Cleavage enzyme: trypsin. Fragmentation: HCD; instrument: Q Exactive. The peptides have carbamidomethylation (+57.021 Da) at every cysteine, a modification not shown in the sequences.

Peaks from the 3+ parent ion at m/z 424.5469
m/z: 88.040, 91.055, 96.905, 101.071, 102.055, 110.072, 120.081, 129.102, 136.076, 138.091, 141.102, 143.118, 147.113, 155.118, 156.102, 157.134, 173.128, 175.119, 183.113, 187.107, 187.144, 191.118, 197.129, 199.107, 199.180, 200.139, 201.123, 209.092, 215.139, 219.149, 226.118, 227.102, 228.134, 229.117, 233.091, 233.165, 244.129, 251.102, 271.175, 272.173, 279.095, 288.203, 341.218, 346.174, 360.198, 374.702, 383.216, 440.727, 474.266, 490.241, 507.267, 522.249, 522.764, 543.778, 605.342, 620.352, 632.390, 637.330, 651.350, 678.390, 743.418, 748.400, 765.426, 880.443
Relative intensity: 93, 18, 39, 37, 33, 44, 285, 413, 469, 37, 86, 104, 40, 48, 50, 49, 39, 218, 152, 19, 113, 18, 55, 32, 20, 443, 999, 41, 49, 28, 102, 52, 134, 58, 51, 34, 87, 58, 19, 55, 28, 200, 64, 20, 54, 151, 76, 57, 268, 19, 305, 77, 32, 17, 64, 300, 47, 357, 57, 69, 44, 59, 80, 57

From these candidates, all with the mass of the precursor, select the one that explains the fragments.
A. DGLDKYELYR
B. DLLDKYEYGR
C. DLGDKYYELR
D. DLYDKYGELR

It's D: DLYDKYGELR.

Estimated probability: 99%
Identified fragments: 88.040 -> a1, 102.055 -> imm E, 136.076 -> imm Y, 175.119 -> y1, 201.123 -> a2, 229.117 -> b2, 244.129 -> int. DK, 251.102 -> int. YD-CO, 271.175 -> y2-NH3, 279.095 -> int. YD, 288.203 -> y2, 374.702 -> y6-NH3²⁺, 383.216 -> y6²⁺, 440.727 -> y7²⁺, 474.266 -> y4, 637.330 -> y5, 748.400 -> y6-NH3, 765.426 -> y6, 880.443 -> y7